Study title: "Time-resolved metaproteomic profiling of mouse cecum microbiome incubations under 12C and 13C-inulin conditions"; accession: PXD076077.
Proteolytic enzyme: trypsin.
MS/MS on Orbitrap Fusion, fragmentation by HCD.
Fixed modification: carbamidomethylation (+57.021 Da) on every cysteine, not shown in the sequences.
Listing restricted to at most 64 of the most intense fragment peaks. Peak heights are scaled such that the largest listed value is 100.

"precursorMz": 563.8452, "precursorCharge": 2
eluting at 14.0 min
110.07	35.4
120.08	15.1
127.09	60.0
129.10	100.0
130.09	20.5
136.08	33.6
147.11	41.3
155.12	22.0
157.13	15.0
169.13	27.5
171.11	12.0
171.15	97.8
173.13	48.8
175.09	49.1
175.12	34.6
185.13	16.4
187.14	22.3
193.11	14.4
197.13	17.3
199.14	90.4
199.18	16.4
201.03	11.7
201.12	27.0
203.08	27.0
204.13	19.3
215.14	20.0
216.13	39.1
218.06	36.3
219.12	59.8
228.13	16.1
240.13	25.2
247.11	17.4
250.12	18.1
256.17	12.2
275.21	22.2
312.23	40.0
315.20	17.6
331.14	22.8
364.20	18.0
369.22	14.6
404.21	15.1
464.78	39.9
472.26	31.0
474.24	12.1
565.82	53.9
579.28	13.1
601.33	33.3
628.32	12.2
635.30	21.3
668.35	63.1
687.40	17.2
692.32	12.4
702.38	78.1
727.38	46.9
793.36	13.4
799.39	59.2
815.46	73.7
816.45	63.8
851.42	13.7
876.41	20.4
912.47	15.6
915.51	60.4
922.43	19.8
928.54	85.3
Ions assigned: y1 +K (147.11), y2 +K (275.21), y6 (601.33), y7 +T (702.38), y8 +L (815.46), y9 +I (928.54), y9++ (464.78), b2 +VV (199.14), b3 +I (312.23), y1-H2O (129.10), y1-NH3 (130.09), a2 (171.15)
First choice: VVILTGGPDKK, 99%
Calculated monoisotopic mass: 1125.6758 Da; Share of listed intensity explained: 34%; Bond coverage: 6 of 10; Precursor neutral mass: 1125.676 Da